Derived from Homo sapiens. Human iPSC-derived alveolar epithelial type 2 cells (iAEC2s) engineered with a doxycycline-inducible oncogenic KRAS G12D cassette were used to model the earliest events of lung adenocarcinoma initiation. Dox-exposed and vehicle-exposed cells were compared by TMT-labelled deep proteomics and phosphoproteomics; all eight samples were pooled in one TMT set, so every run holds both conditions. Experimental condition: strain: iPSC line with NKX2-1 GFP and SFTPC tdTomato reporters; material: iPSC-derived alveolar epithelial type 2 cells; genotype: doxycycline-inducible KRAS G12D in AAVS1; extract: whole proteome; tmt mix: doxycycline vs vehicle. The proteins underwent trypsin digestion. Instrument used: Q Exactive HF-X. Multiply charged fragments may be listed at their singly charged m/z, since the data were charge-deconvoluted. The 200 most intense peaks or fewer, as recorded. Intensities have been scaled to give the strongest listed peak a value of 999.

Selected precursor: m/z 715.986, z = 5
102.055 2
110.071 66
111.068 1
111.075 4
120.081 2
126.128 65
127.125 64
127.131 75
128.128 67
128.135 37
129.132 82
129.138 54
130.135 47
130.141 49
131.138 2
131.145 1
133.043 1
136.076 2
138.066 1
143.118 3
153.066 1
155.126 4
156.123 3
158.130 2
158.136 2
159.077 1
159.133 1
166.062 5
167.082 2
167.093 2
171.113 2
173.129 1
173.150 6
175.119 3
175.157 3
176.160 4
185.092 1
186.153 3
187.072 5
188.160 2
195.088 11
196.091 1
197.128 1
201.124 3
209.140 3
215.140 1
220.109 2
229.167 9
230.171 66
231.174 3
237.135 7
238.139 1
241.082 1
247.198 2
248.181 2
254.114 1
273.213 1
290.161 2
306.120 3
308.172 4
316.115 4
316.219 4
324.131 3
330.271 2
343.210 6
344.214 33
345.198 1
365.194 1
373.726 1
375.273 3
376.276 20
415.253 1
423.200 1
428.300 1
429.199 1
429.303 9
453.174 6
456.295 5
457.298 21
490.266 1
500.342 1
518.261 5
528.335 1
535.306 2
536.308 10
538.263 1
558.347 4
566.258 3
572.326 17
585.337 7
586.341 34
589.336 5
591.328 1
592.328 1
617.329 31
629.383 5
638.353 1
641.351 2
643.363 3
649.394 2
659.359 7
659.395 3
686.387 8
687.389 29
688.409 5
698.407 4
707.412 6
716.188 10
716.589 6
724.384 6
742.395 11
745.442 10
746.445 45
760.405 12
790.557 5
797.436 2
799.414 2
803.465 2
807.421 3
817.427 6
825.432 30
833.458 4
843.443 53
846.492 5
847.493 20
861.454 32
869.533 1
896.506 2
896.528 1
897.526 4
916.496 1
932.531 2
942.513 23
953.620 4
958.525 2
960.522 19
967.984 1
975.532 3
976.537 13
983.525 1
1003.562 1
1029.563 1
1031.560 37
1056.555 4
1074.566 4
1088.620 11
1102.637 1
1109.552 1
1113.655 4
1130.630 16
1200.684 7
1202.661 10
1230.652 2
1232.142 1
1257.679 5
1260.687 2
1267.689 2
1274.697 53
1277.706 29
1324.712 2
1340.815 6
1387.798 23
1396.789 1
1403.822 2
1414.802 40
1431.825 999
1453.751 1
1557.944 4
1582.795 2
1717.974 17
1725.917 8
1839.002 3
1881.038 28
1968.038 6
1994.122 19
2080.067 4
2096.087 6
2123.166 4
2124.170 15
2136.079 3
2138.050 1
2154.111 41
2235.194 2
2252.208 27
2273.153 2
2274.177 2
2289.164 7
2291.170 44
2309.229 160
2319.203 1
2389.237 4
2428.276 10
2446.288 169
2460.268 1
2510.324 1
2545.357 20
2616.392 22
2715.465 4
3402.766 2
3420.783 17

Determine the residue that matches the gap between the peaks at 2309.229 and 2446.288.
Gap 137.059: histidine (H), residue mass 137.059.

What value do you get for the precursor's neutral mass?
3574.894 Da = 5 × (m/z − 1.00728).

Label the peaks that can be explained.
m/z 376.28: y1+
m/z 790.56: y3+
m/z 953.62: y4+
m/z 1113.66: y5+
m/z 1200.68: y6+
m/z 1557.94: y7+
m/z 1717.97: y8+
m/z 1881.04: y9+
m/z 1994.12: y10+
m/z 2123.17: y11+
m/z 2252.21: y12+
m/z 2309.23: y13+
m/z 2446.29: y14+
m/z 2545.36: y15+
m/z 2616.39: y16+
m/z 2715.47: y17+
m/z 344.21: b1+
m/z 457.30: b2+
m/z 572.33: b3+
m/z 659.36: b4+
m/z 760.41: b5+
m/z 861.45: b6+
m/z 960.52: b7+
m/z 1031.56: b8+
m/z 1130.63: b9+
m/z 1267.69: b10+
m/z 1324.71: b11+
m/z 1453.75: b12+
m/z 1582.80: b13+
m/z 1232.14: b18++
m/z 592.33: y6-NH3++
m/z 2235.19: y12-NH3+
m/z 2428.28: y14-H2O+
m/z 641.35: b4-H2O+
m/z 742.40: b5-H2O+
m/z 843.44: b6-H2O+
m/z 942.51: b7-H2O+
m/z 316.22: a1+
m/z 429.30: a2+
m/z 833.46: a6+
m/z 932.53: a7+
m/z 1003.56: a8+
m/z 1102.64: a9+
m/z 306.12: internal HGE-H2O
m/z 308.17: internal AVH
m/z 316.12: internal GEE
m/z 324.13: internal HGE
m/z 365.19: internal AVHG
m/z 423.20: internal VHGE
m/z 429.20: internal GEEI
m/z 453.17: internal HGEE
m/z 102.06: immonium E
m/z 110.07: immonium H
m/z 133.04: immonium C(cam)
m/z 136.08: immonium Y
m/z 230.17: whole tag
m/z 126.13: reporter
m/z 127.13: reporter
m/z 127.13: reporter
m/z 128.13: reporter
m/z 128.14: reporter
m/z 129.13: reporter
m/z 129.14: reporter
m/z 130.14: reporter
m/z 130.14: reporter
m/z 131.14: reporter
m/z 131.15: reporter
m/z 111.08: immonium H 13C
m/z 231.17: whole tag 13C

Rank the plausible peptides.
1. [TMT6plex]-NLDSTTVAVHGEEIYC[Carbamidomethyl]K[TMT6plex]SC[Carbamidomethyl]YGK[TMT6plex]K[TMT6plex]	near certain

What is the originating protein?
Cysteine and glycine-rich protein 1 (CSRP1, P21291), residues 43 to 65.

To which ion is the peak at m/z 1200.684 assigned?
At m/z 1200.684: y6+, corresponding to the last 6 residues (SCYGKK), charge 1+.

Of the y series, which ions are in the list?
y1, y3, y4, y5, y6, y7, y8, y9, y10, y11, y12, y13, y14, y15, y16 and y17.